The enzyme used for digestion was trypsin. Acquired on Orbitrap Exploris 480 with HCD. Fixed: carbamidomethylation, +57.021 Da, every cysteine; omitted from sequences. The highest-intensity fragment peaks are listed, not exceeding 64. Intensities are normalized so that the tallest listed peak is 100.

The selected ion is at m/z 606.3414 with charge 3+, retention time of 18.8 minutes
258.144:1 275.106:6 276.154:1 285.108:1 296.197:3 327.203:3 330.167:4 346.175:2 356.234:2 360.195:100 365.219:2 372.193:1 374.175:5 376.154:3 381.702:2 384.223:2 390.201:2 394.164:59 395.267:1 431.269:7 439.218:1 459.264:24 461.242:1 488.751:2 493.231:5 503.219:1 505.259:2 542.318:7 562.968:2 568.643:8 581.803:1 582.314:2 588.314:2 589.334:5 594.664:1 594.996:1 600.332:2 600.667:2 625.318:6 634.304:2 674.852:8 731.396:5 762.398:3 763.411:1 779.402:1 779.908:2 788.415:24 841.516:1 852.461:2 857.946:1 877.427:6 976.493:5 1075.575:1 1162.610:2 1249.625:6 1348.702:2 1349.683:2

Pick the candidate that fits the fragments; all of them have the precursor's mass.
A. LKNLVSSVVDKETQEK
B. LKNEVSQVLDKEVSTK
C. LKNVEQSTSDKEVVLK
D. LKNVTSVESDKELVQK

Selected: A, LKNLVSSVVDKETQEK. The b and y ions that match come to 21 for A, 4 for B, 6 for C and 5 for D.

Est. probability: 0.99
Fragment matches: 258.144 is y2-H2O, 276.154 is y2, 327.203 is int(NLV), 356.234 is b3, 381.702 is y6²⁺, 439.218 is y7²⁺, 488.751 is y8²⁺, 505.259 is y4, 568.643 is y15³⁺, 581.803 is y10²⁺, 600.332 is p-H2O³⁺, 600.667 is p-NH3³⁺, 625.318 is y11²⁺, 634.304 is y5, 674.852 is y12²⁺, 731.396 is y13²⁺, 762.398 is y6, 779.402 is y14-H2O²⁺, 779.908 is y14-NH3²⁺, 788.415 is y14²⁺, 841.516 is b8, 852.461 is y15²⁺, 877.427 is y7, 976.493 is y8, 1075.575 is y9, 1162.610 is y10, 1249.625 is y11, 1348.702 is y12